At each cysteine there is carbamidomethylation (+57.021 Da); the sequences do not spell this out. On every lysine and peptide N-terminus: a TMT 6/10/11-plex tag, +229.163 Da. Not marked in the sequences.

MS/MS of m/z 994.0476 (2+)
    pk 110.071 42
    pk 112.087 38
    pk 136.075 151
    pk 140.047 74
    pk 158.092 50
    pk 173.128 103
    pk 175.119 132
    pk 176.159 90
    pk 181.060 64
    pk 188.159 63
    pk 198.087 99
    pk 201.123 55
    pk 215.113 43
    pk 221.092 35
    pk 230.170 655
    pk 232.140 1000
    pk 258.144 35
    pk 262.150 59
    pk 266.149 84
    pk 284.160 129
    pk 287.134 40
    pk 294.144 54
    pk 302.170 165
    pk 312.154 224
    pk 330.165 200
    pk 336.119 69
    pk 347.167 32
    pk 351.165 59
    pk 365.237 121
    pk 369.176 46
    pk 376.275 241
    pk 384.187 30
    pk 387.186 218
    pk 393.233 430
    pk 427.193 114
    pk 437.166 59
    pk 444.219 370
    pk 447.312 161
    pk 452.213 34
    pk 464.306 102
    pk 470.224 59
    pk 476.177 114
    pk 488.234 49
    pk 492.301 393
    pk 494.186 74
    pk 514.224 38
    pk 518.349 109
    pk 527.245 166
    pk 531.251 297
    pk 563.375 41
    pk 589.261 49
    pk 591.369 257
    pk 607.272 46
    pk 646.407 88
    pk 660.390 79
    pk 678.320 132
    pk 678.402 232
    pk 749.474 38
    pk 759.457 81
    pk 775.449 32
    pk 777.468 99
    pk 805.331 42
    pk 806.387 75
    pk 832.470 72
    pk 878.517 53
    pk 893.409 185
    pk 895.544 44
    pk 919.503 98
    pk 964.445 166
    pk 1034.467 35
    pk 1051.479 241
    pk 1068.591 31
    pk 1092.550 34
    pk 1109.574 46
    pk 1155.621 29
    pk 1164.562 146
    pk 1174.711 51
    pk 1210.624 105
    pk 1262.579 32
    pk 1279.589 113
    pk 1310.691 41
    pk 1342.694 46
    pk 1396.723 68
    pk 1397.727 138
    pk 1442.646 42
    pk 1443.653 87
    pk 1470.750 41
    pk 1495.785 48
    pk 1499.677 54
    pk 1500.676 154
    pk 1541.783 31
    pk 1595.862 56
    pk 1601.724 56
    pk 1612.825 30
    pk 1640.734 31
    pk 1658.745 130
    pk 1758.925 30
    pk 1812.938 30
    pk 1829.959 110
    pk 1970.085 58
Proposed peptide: YVVSVTW[+3.9949]SGEQAAK
P(correct): 0.90
PTMs: oxidation to kynurenine on W7
Formula: C84[13C]8H145N19[15N]2O27
Bond coverage: 13 of 13
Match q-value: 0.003
Source protein: Calponin-homology (CH) domain-containing protein (NEMVEDRAFT_v1g239614, A7RNL3)
Order not shown by the fragments: none
What each peak is: {"intact tag": 230.17, "b1": 393.23, "b2": 492.30, "b3": 591.37, "y1": 376.28, "b4": 678.40, "y2": 447.31, "Y immonium": 136.08, "a1": 365.24, "y3": 518.35, "y9": 1210.62, "a2": 464.31, "b5": 777.47, "y7": 919.50, "y4": 646.41, "b5-H2O": 759.46, "b4-H2O": 660.39, "y6": 832.47, "y11": 1396.72, "b6": 878.52, "y12": 1495.79, "y8": 1109.57, "a3": 563.38, "a5": 749.47, "y8-NH3": 1092.55, "y5": 775.45, "b7": 1068.59, "b8": 1155.62}

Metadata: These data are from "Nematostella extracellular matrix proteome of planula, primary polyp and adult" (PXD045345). The sample material stems from Nematostella vectensis. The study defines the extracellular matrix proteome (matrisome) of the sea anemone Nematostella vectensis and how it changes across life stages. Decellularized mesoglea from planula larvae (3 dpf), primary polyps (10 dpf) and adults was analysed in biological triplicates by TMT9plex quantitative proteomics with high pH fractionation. The sample: material: decellularized mesoglea (extracellular matrix). Proteolytic enzyme: trypsin. Data were collected on Q Exactive.